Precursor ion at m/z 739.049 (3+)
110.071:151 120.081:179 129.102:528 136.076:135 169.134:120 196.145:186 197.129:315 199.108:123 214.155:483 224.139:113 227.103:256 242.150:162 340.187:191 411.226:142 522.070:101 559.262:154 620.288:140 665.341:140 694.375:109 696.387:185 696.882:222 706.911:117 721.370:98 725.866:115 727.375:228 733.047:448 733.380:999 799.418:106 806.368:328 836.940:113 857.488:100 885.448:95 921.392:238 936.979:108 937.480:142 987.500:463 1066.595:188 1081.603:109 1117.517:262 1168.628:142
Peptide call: QLTAEKRVATPVDWKDGDSV [strong, 90%]
Calculated monoisotopic mass: 2214.1281 Da | Protein: Peroxiredoxin-6 (PRDX6, P30041) | Order not fixed by the main ion series: Q1-L2, A4-E5, K6-T10, P11-V12, K15-V20
What each peak is:
int. PV-28	169.134
int. PV	197.129
int. TP	199.108
a2	214.155
b2-18	224.139
b2	242.150
y10(2+)	559.262
y6	620.288
b13-18(2+)	696.387
b13-17(2+)	696.882
parent-18(3+)	733.047
parent-17(3+)	733.380
y7	806.368
y15(2+)	836.940
y8	921.392
y17(2+)	936.979
y17(2+) 13C	937.480
y18(2+)	987.500
b10-17	1081.603
y10	1117.517

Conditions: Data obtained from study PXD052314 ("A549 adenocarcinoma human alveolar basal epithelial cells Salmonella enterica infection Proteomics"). Species in the dataset: Escherichia coli and Homo sapiens. The study asks whether proteasome-derived peptides act as antimicrobial defense peptides and how proteasome composition changes during bacterial infection. A549 lung epithelial cells were infected with Salmonella enterica for 1 or 4 hours in triplicate and analysed by whole-cell shotgun proteomics, peptidomics of proteasome-derived peptides (MAPP) and proteasome pull-down proteomics. Experimental condition: strain: A549; material: cells. The experiment did not involve protease digestion of the sample. The instrument was Orbitrap Exploris 480, and the fragmentation method was HCD.